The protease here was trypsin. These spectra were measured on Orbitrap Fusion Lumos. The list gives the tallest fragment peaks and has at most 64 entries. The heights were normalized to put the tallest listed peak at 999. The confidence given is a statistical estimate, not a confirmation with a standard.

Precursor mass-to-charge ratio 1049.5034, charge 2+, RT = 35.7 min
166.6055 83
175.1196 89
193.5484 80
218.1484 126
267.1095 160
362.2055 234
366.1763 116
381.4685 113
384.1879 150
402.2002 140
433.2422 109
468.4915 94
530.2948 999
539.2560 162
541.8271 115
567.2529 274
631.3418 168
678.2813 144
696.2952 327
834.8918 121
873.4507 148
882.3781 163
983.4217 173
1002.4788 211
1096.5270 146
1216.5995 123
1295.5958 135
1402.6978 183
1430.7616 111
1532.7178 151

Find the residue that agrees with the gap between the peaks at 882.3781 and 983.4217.
Taking the difference yields 101.0436, in agreement with threonine (T), residue mass 101.0477.

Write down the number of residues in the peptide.
It contains 20 residues.

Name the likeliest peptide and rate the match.
GDGSIHEWTIENQTPAGSAK
How sure: 0.99

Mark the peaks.
218.1484 [y_2]; 267.1095 [internal HE]; 362.2055 [y_4]; 384.1879 [internal PAGSA]; 433.2422 [y_5]; 530.2948 [y_6]; 539.2560 [a_6]; 567.2529 [b_6]; 631.3418 [y_7]; 678.2813 [b_7-H2O]; 696.2952 [b_7]; 834.8918 [y_15(2+)]; 873.4507 [y_9]; 882.3781 [b_8]; 983.4217 [b_9]; 1002.4788 [y_10]; 1096.5270 [b_10]; 1216.5995 [y_12]; 1402.6978 [y_13]

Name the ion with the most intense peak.
The signal at m/z 530.2948 corresponds to y_6, namely the last 6 residues (PAGSAK), charge 1+.

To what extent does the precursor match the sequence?
Calc. m/z 1049.4954, error +7.6 ppm.